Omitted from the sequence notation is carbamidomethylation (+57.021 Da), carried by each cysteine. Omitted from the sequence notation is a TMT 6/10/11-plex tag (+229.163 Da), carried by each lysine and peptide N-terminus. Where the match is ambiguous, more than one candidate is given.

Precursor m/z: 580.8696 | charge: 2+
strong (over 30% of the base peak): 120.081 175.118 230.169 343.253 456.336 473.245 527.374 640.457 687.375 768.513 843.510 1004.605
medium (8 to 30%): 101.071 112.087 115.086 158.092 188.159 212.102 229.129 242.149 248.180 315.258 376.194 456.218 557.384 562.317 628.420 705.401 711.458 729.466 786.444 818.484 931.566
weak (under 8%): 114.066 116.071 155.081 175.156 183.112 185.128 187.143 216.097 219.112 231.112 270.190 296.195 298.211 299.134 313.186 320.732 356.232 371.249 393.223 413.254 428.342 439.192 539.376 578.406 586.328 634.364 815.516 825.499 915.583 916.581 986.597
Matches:
1. LLALQFAR (almost certain, 99%)
Modified residues: only the fixed ones
Calculated mass: 1159.7280 Da
Species: Mus musculus
Precursor neutral mass: 1159.725 Da
Peak annotations: {"cleaved tag": 230.169, "y1": 175.118, "b1": 343.253, "b3": 527.374, "b2": 456.336, "imm F": 120.081, "b4": 640.457, "b5": 768.513, "a1": 315.258, "y1-NH3": 158.092, "y7": 818.484, "y6": 705.401, "y2-NH3": 229.129, "imm Q": 101.071, "imm R-NH3": 112.087, "y3-NH3": 376.194, "LQ internal": 242.149, "a2": 428.342, "LA internal": 185.128, "FA internal": 219.112, "b6 isotope": 916.581, "ALQ internal": 313.186, "b6": 915.583, "y5": 634.364, "LAL internal": 298.211, "y3": 393.223}

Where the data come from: The sample derives from Mus musculus. Sample details: material: CD4+ T cell blasts; extract: streptavidin affinity purification; mixed: p110δ-AviTag vs control pull-down, unstimulated vs TCR-stimulated. Proteins were digested with trypsin. For these measurements the instrument was Q Exactive Plus and fragmentation was done by HCD.